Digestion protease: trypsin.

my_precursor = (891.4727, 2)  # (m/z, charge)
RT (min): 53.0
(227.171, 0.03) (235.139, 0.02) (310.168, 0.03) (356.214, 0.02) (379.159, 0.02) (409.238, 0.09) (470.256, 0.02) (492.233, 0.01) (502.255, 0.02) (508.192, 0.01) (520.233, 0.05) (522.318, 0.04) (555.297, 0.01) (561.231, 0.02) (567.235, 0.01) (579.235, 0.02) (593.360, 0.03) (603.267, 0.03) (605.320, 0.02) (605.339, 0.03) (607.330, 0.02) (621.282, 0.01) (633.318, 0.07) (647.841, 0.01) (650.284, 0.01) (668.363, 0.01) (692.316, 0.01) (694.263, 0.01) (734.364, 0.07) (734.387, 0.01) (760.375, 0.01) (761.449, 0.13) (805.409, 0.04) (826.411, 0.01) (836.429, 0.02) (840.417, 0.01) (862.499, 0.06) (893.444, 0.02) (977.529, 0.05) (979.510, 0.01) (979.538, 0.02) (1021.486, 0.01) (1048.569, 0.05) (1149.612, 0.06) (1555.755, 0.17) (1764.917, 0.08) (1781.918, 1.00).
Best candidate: LIEGGYTADTPAAIVYK - high
Precursor error: +3.4 ppm; Explained intensity: 81%; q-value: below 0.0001
Fragment assignments:
(227.171, 0.03)(b2) (235.139, 0.02)(?) (310.168, 0.03)(y2) (356.214, 0.02)(b3) (379.159, 0.02)(int GGYT) (409.238, 0.09)(y3) (470.256, 0.02)(b5) (492.233, 0.01)(?) (502.255, 0.02)(?) (508.192, 0.01)(?) (520.233, 0.05)(?) (522.318, 0.04)(y4) (555.297, 0.01)(?) (561.231, 0.02)(?) (567.235, 0.01)(?) (579.235, 0.02)(?) (593.360, 0.03)(y5) (603.267, 0.03)(?) (605.320, 0.02)(a6) (605.339, 0.03)(?) (607.330, 0.02)(?) (621.282, 0.01)(?) (633.318, 0.07)(b6) (647.841, 0.01)(y12-18^2) (650.284, 0.01)(?) (668.363, 0.01)(?) (692.316, 0.01)(?) (694.263, 0.01)(?) (734.364, 0.07)(b7) (734.387, 0.01)(?) (760.375, 0.01)(?) (761.449, 0.13)(y7) (805.409, 0.04)(b8) (826.411, 0.01)(y16-17^2) (836.429, 0.02)(?) (840.417, 0.01)(?) (862.499, 0.06)(y8) (893.444, 0.02)(?) (977.529, 0.05)(y9) (979.510, 0.01)(?) (979.538, 0.02)(?) (1021.486, 0.01)(b10) (1048.569, 0.05)(y10) (1149.612, 0.06)(y11) (1555.755, 0.17)(y15) (1764.917, 0.08)(?) (1781.918, 1.00)(precursor).